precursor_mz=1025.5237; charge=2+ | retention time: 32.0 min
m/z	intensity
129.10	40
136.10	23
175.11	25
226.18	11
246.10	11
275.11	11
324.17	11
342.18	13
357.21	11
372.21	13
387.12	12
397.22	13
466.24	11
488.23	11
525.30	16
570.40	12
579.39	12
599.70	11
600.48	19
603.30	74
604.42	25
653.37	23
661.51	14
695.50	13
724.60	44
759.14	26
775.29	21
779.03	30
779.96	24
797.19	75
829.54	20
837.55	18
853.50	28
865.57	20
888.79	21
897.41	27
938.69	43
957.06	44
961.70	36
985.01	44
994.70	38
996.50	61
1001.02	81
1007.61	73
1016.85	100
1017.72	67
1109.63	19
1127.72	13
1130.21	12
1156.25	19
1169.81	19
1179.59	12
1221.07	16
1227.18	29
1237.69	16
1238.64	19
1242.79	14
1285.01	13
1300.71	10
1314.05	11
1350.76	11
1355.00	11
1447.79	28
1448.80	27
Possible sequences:
1) KEETDPLQDKSISLYQR (0.99)
Elemental formula: C88H144N24O32; Calculated mass: 2049.0378 Da; Error: -2.4 ppm; Explained intensity: 35%; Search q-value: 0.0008; From protein: Protein FAM210A (Fam210a, Q8BGY7); Protein positions: 110-126; Observed mass: 2049.033 Da; Order taken from the database: K10-S13, Y15-Q16
Peak labels: 175.11 y1 +R; 466.24 y3 +YQ; 579.39 y4 +L; 994.70 y8; 1109.63 y9 +D; 1237.69 y10 +Q; 1350.76 y11 +L; 1447.79 y12 +P; 724.60 y12^2; 897.41 y15^2 +ETD; 961.70 y16^2 +E; 387.12 b3 +KEE; 488.23 b4 +T; 603.30 b5 +D; 938.69 b16^2; 1016.85 precursor-H2O^2; 136.10 imm Y; 604.42 b5 M+1; 1448.80 y12 M+1

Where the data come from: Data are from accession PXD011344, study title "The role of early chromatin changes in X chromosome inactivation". Sample from Mus musculus. Experimental condition: strain: TX1072 female embryonic stem cell line or derived clone; material: embryonic stem cell nuclear extract; extract: anti-FLAG immunoprecipitation, on-bead digest. The proteins were cleaved with trypsin. The peptide ions were fragmented by HCD; the mass spectrometer was Orbitrap Fusion. Fragment tolerance: 0.5 m/z.